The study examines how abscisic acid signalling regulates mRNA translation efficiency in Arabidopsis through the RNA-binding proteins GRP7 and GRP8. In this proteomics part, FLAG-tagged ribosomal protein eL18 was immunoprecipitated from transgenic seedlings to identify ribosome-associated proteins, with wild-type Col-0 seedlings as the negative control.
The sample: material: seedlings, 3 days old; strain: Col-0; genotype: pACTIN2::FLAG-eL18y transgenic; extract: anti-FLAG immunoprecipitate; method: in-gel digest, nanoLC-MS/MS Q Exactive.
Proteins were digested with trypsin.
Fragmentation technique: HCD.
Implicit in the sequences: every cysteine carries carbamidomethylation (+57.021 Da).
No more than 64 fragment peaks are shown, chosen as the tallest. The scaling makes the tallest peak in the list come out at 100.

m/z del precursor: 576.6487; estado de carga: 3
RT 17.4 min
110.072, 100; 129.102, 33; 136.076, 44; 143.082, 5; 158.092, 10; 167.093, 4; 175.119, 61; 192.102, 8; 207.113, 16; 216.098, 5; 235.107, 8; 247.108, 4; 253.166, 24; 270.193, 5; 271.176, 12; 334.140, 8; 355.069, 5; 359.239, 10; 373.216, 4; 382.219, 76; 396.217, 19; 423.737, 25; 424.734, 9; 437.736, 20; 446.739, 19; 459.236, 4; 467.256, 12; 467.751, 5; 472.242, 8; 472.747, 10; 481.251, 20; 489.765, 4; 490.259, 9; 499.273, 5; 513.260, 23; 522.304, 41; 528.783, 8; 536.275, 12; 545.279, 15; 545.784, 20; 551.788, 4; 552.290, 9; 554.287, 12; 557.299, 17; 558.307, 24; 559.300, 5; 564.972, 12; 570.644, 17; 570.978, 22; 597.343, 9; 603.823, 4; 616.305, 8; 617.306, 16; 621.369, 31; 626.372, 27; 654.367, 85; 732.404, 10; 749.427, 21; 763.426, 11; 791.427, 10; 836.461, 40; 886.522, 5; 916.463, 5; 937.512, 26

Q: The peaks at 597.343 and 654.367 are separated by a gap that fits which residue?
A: The spacing comes out at 57.024. That corresponds to glycine (G), residue mass 57.021.

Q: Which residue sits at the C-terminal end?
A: R = arginine.

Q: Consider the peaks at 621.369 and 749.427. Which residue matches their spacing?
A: The match is glutamine (Q): gap 128.058, residue mass 128.059.

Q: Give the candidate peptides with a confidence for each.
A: IRVNGGGHTSQVYAIR
Certainty: near certain, 99%

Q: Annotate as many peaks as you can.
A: 110.07 (immonium H); 136.08 (immonium Y); 158.09 (y1-NH3); 175.12 (y1); 207.11 (int. YA-CO); 216.10 (int. SQ); 235.11 (int. YA); 253.17 (b2-NH3); 270.19 (b2); 271.18 (y2-NH3); 359.24 (y3); 396.22 (b8^2); 437.74 (b9-H2O^2); 446.74 (b9^2); 481.25 (b10-H2O^2); 490.26 (b10^2); 522.30 (y4); 528.78 (y9-H2O^2); 545.28 (b11-H2O^2); 545.78 (b11-H2O^2 13C); 554.29 (b11^2); 557.30 (y10-H2O^2); 570.64 (precursor-H2O^3); 570.98 (precursor-NH3^3); 597.34 (b6); 603.82 (b12^2); 621.37 (y5); 626.37 (a7); 654.37 (b7); 732.40 (y6-NH3); 749.43 (y6); 791.43 (b8); 836.46 (y7); 937.51 (y8)